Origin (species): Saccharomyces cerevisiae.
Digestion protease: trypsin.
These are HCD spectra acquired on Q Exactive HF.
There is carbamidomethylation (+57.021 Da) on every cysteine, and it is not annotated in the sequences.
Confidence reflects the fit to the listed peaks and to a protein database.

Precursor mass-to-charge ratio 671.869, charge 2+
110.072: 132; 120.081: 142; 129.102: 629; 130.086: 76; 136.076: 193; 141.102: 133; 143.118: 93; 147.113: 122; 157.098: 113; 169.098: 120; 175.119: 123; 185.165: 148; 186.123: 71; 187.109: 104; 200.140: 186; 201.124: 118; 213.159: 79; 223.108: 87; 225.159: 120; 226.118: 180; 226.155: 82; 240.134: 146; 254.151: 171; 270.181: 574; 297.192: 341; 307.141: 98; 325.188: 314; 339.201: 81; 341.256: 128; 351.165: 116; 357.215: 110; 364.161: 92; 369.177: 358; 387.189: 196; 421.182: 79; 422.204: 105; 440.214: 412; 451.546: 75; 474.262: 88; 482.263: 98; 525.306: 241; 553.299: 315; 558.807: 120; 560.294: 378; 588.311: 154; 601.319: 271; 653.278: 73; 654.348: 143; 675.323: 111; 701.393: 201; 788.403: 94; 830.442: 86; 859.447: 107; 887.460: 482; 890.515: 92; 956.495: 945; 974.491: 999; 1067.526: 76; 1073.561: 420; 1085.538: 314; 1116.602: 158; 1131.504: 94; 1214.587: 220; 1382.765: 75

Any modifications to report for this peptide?
The answer is no.

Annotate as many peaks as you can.
y(1)+ +K	147.113
y(5)+	474.262
y(6)+ +N	588.311
y(7)+ +L	701.393
y(8)+ +E	830.442
y(9)+ +G	887.460
y(10)+ +S	974.491
y(11)+ +V	1073.561
b(2)+ +VG	157.098
b(3)+ +I	270.181
y(1)-NH3+	130.086
y(2)-H2O+	200.140
y(2)-NH3+	201.124
a(2)+	129.102
internal-GIVS	357.215
internal-SGEL	387.189

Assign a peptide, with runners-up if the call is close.
VGIVSGELNNAAAK
P(correct): 99%

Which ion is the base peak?
m/z 974.491 is labelled y(10)+, which refers to the last 10 residues (SGELNNAAAK), charge 1+.